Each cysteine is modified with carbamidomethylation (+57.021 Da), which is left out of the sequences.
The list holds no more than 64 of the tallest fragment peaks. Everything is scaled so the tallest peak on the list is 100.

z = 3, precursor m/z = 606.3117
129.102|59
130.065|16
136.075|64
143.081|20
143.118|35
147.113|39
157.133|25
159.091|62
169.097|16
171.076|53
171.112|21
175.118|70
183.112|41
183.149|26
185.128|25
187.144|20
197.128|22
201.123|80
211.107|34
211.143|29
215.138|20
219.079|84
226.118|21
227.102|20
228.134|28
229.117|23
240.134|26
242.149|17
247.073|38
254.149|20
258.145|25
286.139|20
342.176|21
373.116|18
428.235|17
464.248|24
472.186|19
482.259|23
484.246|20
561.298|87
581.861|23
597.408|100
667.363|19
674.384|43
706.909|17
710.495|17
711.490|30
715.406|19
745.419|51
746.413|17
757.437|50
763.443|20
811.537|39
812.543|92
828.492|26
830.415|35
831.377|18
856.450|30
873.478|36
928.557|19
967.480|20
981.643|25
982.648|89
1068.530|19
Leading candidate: DMGSVLNNIQALGSAAQK
Confidence: 90%
Modified residues: none; Molecular formula: C75H129N23O27S; Calculated monoisotopic mass: 1815.9149 Da; Error: -0.9 ppm; Source protein: Calponin-homology (CH) domain-containing protein (PANT1444_LOCUS6584, A0A7S0EBS0); Taxon: Phaeocystis antarctica; Neutral mass: 1815.913 Da
Ions assigned: y1 +K at 147.113, y6 at 561.298, y7 +L at 674.384, y8 +A at 745.419, y9 +Q at 873.478, b2 +DM at 247.073, y1-18 at 129.102, y2-17 at 258.145, y9-17 at 856.450, y9-18(2+) at 428.235, b4-18 at 373.116, b5-18 at 472.186, a2 at 219.079, ALG internal at 242.149, LNN internal at 342.176

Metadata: Source species: Phaeocystis antarctica. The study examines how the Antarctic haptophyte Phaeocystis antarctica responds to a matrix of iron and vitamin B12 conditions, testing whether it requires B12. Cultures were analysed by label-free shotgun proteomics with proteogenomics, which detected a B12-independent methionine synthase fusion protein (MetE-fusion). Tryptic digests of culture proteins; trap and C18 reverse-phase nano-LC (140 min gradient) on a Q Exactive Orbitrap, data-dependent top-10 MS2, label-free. Proteins were cut into peptides with trypsin. The experiment used Q Exactive as its mass spectrometer.